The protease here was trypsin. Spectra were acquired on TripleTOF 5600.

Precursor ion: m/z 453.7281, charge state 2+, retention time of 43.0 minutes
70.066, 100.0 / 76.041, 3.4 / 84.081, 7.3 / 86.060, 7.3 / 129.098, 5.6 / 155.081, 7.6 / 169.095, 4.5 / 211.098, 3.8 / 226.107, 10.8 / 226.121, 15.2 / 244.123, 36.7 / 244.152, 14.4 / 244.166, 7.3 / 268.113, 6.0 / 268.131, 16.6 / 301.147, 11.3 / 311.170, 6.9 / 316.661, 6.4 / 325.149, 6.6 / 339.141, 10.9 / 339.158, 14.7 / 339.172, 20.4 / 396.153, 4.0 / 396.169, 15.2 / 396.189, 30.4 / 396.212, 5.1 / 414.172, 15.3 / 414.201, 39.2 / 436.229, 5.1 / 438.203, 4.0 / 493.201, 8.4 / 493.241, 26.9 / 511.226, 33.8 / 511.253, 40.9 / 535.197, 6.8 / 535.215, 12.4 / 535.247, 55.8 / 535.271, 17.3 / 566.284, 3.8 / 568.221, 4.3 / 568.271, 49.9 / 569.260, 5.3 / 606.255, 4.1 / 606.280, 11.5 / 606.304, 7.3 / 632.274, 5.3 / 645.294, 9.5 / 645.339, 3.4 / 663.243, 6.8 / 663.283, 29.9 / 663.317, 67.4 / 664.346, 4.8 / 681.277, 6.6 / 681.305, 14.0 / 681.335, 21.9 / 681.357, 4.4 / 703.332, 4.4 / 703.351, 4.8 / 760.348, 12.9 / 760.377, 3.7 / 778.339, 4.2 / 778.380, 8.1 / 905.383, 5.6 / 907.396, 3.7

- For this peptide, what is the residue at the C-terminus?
  Lysine (K).

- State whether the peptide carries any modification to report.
  None.

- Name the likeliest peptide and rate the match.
  KPDGSGFAK, 0.99

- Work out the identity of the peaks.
  70.066  imm P
84.081  imm K-NH3
566.284  y6+
663.317  y7-H2O+
681.335  y7+
760.377  b8+
778.380  y8+

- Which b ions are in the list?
  b8.

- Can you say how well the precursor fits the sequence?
  Using the theoretical m/z of 453.7376, one obtains an error of -21.0 ppm.

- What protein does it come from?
  Uncharacterized protein (LRLP16767_LR202_00317, A0A0U5JTW0, Limosilactobacillus reuteri), residues 23 to 31.